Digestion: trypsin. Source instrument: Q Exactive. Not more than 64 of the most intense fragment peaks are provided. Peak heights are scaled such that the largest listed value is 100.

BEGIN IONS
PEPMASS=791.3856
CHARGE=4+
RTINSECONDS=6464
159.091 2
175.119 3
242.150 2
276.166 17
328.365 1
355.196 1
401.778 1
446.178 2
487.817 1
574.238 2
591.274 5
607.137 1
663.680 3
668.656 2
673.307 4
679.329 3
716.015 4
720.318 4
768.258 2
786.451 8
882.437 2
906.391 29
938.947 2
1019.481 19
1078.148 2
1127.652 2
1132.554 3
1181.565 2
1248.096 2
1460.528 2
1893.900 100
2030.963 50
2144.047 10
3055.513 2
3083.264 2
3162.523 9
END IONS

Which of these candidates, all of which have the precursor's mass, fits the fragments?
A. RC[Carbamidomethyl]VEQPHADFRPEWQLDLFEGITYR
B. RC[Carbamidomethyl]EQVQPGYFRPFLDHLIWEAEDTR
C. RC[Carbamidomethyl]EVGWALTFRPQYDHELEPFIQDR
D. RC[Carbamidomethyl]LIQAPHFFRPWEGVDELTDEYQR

B, which is RC[Carbamidomethyl]EQVQPGYFRPFLDHLIWEAEDTR. Series b and y, matched ions: 2 for A, 13 for B, 3 for C and 1 for D.

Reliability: 0.99
Ion assignments:
159.091  W immonium
175.119  y1
276.166  y2
446.178  b3
574.238  b4
591.274  y5
673.307  b5
720.318  y6
906.391  y7
938.947  b15-NH3^2
1019.481  y8
1132.554  y9
1893.900  b15
2030.963  b16
2144.047  b17
3162.523  p